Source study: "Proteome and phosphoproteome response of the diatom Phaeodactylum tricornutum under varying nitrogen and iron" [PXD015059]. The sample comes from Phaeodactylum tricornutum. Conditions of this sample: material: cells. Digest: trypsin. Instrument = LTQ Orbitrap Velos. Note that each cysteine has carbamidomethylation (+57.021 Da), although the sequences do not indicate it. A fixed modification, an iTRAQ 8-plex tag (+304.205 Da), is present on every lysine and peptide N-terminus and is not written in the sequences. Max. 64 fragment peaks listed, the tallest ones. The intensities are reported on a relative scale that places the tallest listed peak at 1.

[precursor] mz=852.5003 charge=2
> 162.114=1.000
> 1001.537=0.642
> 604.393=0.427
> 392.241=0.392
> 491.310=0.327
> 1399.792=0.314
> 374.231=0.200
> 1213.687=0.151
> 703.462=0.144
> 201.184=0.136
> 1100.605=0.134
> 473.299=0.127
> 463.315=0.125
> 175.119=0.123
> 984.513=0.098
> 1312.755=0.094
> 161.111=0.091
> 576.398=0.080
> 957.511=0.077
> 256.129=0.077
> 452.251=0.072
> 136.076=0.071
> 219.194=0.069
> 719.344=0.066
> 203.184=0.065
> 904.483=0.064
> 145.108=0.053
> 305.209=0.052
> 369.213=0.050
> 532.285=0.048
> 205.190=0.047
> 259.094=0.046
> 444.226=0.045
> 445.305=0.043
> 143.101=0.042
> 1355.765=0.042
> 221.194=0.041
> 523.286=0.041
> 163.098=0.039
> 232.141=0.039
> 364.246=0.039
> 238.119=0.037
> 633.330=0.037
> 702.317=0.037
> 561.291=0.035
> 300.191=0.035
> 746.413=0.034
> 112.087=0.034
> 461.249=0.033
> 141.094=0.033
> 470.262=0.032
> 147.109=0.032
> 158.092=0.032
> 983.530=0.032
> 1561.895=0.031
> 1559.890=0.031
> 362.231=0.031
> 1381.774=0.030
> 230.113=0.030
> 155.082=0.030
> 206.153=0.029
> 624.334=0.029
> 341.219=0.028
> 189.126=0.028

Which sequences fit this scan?
#1 SVLVPGTLTATQGR, high

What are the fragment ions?
1001.537: y10 | 604.393: b3 | 392.241: b1 | 491.310: b2 | 1213.687: y12 | 703.462: b4 | 1100.605: y11 | 473.299: b2-H2O | 463.315: a2 | 175.119: y1 | 984.513: y10-NH3 | 1312.755: y13 | 576.398: a3 | 256.129: int. PGT | 904.483: y9 | 369.213: int. PGTL | 532.285: y5 | 444.226: y4-NH3 | 232.141: y2 | 364.246: a1 | 238.119: int. PGT-H2O | 633.330: y6 | 746.413: y7 | 112.087: Imm-R-NH3 | 461.249: y4 | 470.262: int. PGTLT | 158.092: y1-NH3 | 983.530: y10-H2O | 230.113: int. TQ | 155.082: int. PG

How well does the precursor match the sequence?
The calculated m/z is 852.5015, so the error is -1.4 ppm.